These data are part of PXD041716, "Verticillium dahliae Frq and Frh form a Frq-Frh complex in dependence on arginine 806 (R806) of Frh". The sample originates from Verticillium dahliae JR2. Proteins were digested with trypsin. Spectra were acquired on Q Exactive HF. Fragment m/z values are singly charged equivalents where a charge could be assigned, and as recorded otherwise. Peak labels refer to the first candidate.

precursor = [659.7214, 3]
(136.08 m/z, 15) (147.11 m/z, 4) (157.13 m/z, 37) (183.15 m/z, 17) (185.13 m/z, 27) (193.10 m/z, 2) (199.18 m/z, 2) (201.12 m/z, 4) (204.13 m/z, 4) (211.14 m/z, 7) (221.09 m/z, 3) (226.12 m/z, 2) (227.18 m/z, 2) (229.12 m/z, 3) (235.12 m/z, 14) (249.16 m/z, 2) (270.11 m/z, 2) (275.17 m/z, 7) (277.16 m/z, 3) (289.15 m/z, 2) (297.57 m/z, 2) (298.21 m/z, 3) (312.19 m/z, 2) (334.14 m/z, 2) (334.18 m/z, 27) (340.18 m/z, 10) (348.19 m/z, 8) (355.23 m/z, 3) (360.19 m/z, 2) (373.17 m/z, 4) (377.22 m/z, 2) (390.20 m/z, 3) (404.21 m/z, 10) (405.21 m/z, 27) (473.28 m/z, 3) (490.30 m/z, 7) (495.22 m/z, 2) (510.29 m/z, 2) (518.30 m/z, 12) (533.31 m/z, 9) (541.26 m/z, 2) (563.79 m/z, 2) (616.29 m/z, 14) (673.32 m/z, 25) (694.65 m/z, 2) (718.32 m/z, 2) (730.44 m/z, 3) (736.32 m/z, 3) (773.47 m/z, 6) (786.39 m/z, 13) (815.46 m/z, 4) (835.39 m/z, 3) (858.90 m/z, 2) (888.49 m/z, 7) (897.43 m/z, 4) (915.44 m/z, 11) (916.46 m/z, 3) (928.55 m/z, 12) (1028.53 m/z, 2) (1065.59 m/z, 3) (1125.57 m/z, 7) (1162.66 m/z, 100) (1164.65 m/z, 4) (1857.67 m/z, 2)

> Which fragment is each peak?
147.11 y1, 204.13 y2, 275.17 y3, 390.20 y4, 815.46 y8, 928.55 y9, 533.31 y10^2, 1162.66 y11, 730.44 y14^2, 185.13 b2, 298.21 b3, 355.23 b4, 518.30 b5, 373.17 y4-NH3, 888.49 y17-NH3^2, 157.13 a2, 490.30 a5, 183.15 internal IP-CO, 193.10 internal GY-CO, 199.18 internal LL-CO, 201.12 internal LD-CO, 211.14 internal IP, 221.09 internal GY, 227.18 internal LL, 229.12 internal LD, 235.12 internal PH, 249.16 internal YL-CO, 277.16 internal YL, 334.18 internal LGY, 348.19 internal YLA, 405.21 internal GYLA, 136.08 imm. Y

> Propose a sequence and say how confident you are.
ALLGYLAIPHLQALLDAGK, very high, 99%

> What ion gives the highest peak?
At m/z 1162.66 the ion is y11, which denotes the last 11 residues (PHLQALLDAGK), charge 1+.